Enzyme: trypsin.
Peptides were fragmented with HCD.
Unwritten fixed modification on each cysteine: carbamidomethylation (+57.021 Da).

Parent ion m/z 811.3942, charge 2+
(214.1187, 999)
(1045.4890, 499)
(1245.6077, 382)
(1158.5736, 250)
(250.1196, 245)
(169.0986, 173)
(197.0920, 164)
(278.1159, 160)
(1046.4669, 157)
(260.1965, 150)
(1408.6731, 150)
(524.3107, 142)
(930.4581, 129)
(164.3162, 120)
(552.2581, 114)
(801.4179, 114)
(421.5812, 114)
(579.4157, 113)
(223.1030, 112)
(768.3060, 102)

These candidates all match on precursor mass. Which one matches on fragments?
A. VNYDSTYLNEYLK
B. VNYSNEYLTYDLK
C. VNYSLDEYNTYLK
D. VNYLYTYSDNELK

C.

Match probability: 0.99
What each peak is: 197.09 b2-NH3, 214.12 b2, 250.12 int(NY-CO), 260.20 y2, 278.12 int(NY), 524.31 y4, 801.42 y6, 930.46 y7, 1045.49 y8, 1158.57 y9, 1245.61 y10, 1408.67 y11